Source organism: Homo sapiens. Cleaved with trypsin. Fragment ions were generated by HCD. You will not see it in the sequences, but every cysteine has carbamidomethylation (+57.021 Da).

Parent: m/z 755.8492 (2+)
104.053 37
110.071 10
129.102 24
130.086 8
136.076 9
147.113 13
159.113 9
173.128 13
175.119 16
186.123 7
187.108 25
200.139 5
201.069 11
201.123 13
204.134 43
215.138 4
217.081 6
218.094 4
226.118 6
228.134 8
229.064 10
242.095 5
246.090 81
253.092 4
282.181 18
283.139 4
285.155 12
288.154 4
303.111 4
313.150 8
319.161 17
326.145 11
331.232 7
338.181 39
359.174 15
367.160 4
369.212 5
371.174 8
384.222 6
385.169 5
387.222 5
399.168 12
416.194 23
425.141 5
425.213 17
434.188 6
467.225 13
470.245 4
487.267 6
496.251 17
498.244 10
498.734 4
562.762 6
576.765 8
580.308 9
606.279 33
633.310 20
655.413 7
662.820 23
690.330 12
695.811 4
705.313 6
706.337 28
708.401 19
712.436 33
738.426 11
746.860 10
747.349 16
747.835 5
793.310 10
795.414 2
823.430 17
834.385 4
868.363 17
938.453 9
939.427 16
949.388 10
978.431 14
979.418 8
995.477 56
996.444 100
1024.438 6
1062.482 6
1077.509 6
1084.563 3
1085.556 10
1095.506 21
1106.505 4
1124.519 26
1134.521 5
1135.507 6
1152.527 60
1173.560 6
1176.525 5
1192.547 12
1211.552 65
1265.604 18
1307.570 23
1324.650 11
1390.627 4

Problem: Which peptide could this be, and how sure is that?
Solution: MNLGVGAYRDDN[+0.9840]GK, probability 0.99

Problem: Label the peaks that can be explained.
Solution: Imm-M 104.053, y1-H2O 129.102, y1-NH3 130.086, Imm-Y 136.076, y1 147.113, y2-H2O 186.123, y2-NH3 187.108, internal-NL-CO 200.139, y2 204.134, a2 218.094, internal-NL 228.134, b2-NH3 229.064, b2 246.090, internal-NLG 285.155, y3 319.161, b3 359.174, internal-NLGV 384.222, b4-NH3 399.168, b4 416.194, y4 434.188, b5-NH3 498.244, y11++ 576.765, y12++ 633.310, y13++ 690.330, y6 705.313, y8 939.427, y9-H2O 978.431, y9-NH3 979.418, y9 996.444, b10 1077.509, y10 1095.506, y11-H2O 1134.521, y11-NH3 1135.507, y11 1152.527, b11 1192.547, y12 1265.604, b12 1307.570

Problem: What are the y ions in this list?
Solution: y1, y2, y3, y4, y6, y8, y9, y10, y11, y12 and y13.

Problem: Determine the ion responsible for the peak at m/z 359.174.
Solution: Peak at m/z 359.174, assigned b3: the first 3 residues (MNL), charge 1+.